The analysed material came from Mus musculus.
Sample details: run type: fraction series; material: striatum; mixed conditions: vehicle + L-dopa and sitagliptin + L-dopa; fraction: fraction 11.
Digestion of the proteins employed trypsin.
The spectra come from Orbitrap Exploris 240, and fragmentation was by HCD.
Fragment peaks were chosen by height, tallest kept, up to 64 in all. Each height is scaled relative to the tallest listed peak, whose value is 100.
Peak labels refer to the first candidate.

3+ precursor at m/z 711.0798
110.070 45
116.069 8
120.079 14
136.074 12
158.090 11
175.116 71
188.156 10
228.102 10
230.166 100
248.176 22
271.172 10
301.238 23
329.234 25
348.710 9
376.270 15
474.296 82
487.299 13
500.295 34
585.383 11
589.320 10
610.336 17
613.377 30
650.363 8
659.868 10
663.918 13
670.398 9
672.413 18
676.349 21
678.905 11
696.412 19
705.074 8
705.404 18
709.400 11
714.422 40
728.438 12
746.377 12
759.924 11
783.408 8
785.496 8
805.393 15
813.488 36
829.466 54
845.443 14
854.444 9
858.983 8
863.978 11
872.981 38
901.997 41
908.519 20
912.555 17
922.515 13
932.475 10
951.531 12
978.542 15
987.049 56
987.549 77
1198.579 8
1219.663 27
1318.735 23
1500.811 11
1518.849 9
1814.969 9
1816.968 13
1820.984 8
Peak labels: y1-NH3+ = 158.090, y1+ = 175.116, cleaved tag = 230.166, y2-NH3+ = 271.172, a1+ = 301.238, b1+ = 329.234, y4+ = 474.296, internal K[+229.1629]E = 487.299, b3+ = 500.295, a4+ = 585.383, y5+ = 589.320, y9++ = 610.336, b4+ = 613.377, y10++ = 659.868, b9++ = 663.918, y6+ = 676.349, b5-H2O+ = 696.412, p-H2O+++ = 705.074, p-NH3+++ = 705.404, y11++ = 709.400, b5+ = 714.422, b10++ = 728.438, y12++ = 759.924, a6+ = 785.496, y7+ = 805.393, b6+ = 813.488, b12++ = 829.466, b13-H2O++ = 863.978, b13++ = 872.981, y15++ = 901.997, b7+ = 912.555, b14++ = 922.515, y9+ = 1219.663, y10+ = 1318.735, y12+ = 1518.849
Top hit: [+229.1629]-VGNLTVVGK[+229.1629]ESDSVLR [very high]
PTMs: a TMT 6/10/11-plex tag on the N-terminus and a TMT 6/10/11-plex tag on K9
Formula: C87[13C]8H165N23[15N]2O29
Calculated mass: 2130.2414 Da
Backbone bonds with an ion: 13 of 15
Source protein: Aspartate aminotransferase, cytoplasmic (Got1, P05201)
Residues: 268-283
Organism: Mus musculus
Measured neutral mass: 2130.218 Da
Residues whose order the peaks leave open: G2-N3, G8-K9